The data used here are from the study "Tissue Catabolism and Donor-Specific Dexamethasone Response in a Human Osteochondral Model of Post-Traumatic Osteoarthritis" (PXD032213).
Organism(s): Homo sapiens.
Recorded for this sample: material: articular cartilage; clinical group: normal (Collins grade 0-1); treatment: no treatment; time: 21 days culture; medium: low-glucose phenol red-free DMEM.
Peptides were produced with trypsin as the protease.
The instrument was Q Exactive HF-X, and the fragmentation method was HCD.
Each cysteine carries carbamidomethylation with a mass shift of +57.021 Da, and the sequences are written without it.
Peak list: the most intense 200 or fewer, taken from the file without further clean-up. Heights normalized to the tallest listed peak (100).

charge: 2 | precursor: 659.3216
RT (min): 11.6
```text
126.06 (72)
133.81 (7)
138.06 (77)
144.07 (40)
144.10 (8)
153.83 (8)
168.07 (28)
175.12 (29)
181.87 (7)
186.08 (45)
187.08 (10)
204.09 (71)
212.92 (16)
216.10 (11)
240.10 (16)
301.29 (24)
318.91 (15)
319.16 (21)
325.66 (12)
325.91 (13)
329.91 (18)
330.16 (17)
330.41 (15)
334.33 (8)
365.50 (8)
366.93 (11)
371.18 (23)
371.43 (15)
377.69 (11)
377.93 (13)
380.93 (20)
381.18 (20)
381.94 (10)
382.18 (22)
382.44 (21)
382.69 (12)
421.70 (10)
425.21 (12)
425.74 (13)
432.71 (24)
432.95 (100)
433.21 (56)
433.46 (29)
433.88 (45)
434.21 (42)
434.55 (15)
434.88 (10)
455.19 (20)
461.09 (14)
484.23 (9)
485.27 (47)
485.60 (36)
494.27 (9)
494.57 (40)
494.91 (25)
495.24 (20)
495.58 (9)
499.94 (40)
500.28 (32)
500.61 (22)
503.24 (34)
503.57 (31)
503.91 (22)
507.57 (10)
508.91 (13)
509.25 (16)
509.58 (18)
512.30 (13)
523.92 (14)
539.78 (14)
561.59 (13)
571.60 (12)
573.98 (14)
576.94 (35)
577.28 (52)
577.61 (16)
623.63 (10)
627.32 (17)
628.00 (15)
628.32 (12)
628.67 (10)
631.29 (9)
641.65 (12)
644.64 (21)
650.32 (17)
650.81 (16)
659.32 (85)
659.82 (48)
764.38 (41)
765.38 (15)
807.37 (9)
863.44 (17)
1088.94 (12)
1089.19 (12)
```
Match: (pyro)-QQSQVHDTHVR (0.90)
Modifications: cyclisation to pyroglutamate on the N-terminus | Elemental formula: C54H84N20O19 | Explained intensity: 17% | Protein match: Cysteine-rich secretory protein LCCL domain-containing 1 (CRISPLD1, Q9H336) | Organism: Homo sapiens | Precursor neutral mass: 1316.629 Da | Order taken from the database: Q1-Q2, S3-Q4, T8-V10
Peak annotations:
ion	m/z
y1	175.12
b2	240.10
y6^2	382.69
b4	455.19
y4	512.30
y9^2	539.78
y5	627.32
y5 iso1	628.32
p-H2O^2	650.32
p-NH3^2	650.81
p^2	659.32
p^2 iso1	659.82
y6	764.38
y7	863.44